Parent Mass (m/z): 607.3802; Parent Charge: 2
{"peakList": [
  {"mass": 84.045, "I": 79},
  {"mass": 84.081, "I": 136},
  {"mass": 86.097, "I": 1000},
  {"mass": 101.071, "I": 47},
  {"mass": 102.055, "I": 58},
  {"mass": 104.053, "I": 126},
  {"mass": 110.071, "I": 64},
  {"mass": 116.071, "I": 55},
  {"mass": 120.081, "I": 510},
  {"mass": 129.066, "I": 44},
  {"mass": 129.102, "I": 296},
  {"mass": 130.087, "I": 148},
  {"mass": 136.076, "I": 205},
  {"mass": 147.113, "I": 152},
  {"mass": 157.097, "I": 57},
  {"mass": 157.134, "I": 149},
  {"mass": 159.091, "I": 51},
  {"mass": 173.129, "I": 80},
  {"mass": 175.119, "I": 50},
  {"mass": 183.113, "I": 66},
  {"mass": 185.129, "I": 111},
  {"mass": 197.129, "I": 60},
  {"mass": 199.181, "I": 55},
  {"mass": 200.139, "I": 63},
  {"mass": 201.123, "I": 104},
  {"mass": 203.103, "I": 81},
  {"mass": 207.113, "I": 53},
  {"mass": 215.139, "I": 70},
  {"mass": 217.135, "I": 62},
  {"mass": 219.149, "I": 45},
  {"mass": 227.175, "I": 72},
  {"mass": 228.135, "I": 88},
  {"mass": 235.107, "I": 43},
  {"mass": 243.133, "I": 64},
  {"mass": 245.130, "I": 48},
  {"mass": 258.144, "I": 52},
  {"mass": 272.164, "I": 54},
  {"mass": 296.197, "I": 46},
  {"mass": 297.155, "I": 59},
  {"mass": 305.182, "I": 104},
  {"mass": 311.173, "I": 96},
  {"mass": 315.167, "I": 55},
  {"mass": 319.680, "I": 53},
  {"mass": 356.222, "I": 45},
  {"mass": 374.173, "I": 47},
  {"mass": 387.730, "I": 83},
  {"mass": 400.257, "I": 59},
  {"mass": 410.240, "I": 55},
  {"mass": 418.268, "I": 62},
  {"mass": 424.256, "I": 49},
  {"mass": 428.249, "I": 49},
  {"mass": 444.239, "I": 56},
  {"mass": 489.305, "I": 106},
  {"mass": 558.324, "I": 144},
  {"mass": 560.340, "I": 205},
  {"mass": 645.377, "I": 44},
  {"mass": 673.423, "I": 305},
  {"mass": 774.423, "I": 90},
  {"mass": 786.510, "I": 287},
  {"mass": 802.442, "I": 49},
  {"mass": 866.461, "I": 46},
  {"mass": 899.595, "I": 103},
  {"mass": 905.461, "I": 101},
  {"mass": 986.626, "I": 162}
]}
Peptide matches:
- AGVSLLIAALSAK, confident, 99%
Elemental formula: C55H100N14O16; Mass error: +1.4 ppm; Share of listed intensity explained: 59%; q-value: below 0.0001; Precursor neutral mass: 1212.746 Da; Order taken from the database: A1-G2, S11-A12
Peak labels:
147.113  y1
305.182  y3
418.268  y4
489.305  y5
560.340  y6
673.423  y7
786.510  y8
899.595  y9
986.626  y10
129.066  b2
228.135  b3
315.167  b4
428.249  b5
129.102  y1-H2O
130.087  y1-NH3
201.123  y2-NH3
400.257  y4-H2O
272.164  y6-NH3²⁺
297.155  b4-H2O
410.240  b5-H2O
101.071  a2
200.139  a3
157.097  internal GV
157.134  internal IA-CO
185.129  internal IA
199.181  internal LL-CO
227.175  internal LL
84.081  immonium K-NH3
86.097  immonium L/I

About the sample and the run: The biological source of the sample is Maribacter sp. MAR_2009_72. The study asks how particle-associated Maribacter strains degrade laminarin without a canonical polysaccharide utilization locus. Maribacter sp. MAR_2009_72 was grown on limiting casamino acids alone or with added laminarin, glucose or galactose, in triplicate cultures, and whole-cell proteomes were compared. The sample: strain: MAR_2009_72 (DSM 29384); material: cells; medium: HaHa_100V with 0.3 g/L casamino acids; treatment: galactose; dose: 2 g/L; time: harvest at OD600 0.25. Peptides were produced with trypsin as the protease. Mass spectrometer: Q Exactive HF. Fragmentation method: HCD.